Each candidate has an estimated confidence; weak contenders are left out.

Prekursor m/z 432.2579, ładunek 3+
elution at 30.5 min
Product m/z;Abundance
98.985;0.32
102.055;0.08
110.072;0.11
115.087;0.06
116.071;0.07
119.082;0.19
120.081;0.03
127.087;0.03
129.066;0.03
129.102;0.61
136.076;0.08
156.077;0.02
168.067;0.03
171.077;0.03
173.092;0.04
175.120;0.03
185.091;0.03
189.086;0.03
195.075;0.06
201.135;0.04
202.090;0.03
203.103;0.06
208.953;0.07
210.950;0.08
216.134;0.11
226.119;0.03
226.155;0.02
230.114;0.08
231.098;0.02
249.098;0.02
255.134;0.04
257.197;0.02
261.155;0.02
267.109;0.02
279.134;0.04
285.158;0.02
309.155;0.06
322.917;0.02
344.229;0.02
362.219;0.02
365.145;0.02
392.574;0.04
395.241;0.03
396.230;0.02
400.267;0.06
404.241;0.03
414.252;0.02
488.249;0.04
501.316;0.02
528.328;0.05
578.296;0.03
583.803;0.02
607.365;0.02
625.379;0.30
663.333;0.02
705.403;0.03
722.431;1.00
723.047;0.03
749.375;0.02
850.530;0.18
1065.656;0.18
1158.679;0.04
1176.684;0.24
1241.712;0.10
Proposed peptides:
- TQSKKPPQKRP (prob. 0.99)
Modifications: none
Formula: C56H99N19O16
Theoretical neutral mass: 1293.7517 Da
Mass error: +0.1 ppm
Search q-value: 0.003
Protein: Enamelin (ENAM, Q9NRM1)
Organism: Homo sapiens
Precursor neutral mass: 1293.752 Da
Order taken from the database: T1-Q2, S3-K4, K9-R10
Assigned peaks: 722.431 [y6], 625.379 [y5], 1176.684 [y10-NH3], 1065.656 [y9], 850.530 [y7], 216.134 [internal-SK], 230.114 [b2], 116.071 [y1], 400.267 [y3], 528.328 [y4], 226.119 [internal-PQ], 705.403 [y6-NH3], 607.365 [internal-PPQKR], 257.197 [internal-KK], 344.229 [internal-SKK], 226.155 [internal-KP]

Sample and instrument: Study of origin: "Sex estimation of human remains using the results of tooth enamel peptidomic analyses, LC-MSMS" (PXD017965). The specimen is from Homo sapiens. Recorded for this sample: material: tooth enamel (archaeological remains). Prep note: protease digestion skipped. Instrument of acquisition: Q Exactive.